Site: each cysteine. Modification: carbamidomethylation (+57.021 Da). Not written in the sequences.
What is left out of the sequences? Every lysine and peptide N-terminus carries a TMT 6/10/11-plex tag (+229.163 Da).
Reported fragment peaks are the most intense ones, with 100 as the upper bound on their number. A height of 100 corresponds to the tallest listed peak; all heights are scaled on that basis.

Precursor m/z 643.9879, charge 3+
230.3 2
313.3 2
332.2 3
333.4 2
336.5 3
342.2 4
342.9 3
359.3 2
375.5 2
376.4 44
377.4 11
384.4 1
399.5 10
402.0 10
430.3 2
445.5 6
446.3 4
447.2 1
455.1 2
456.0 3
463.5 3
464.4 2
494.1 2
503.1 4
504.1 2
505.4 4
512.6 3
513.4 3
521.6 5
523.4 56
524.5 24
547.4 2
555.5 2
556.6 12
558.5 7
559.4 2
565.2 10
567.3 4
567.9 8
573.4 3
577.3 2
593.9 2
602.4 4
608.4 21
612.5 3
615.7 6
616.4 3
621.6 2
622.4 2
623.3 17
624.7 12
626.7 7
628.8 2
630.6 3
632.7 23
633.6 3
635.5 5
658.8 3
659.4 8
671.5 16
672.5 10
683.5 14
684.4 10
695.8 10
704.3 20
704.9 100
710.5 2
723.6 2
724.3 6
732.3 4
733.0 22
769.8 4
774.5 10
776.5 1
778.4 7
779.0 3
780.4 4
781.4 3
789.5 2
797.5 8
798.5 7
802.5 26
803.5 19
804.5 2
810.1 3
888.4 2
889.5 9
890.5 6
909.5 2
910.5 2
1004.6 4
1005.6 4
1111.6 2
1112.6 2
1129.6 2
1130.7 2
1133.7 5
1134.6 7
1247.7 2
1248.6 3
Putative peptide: AEQLMSDENCFK
Estimated probability: 99%
Next best: none in contention
Modifications: only the fixed ones
Molecular formula: C76[13C]8H134N18[15N]2O27S2
Error: +2.1 ppm
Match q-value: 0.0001
Protein's organism: Homo sapiens
Annotation: 376.4 y1; 377.4 y1 iso1; 399.5 y4^2; 402.0 b5^2; 430.3 b2; 505.4 y2-H2O; 523.4 y2; 524.5 y2 iso1; 565.2 y7^2; 567.3 b8^2; 624.7 b9^2; 671.5 b4; 683.5 y3; 704.3 b10^2; 774.5 a5; 780.4 y4-NH3; 797.5 y4; 802.5 b5; 889.5 b6; 1004.6 b7; 1133.7 b8; 1247.7 b9

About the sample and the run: Derived from Homo sapiens. Sample conditions: run type: fraction series; strain: Jurkat; material: cells; health: T-cell acute lymphoblastic leukemia cell line; time: 4 hours; tmt channels: vehicle (DMSO) x3, ALV1 1 µM, ALV2 1 µM; fraction: 19. Digest: trypsin. Peptides were fragmented with CID and the spectra were recorded on Orbitrap Fusion Lumos. Fragment masses are of low resolution, good to about 0.5 m/z.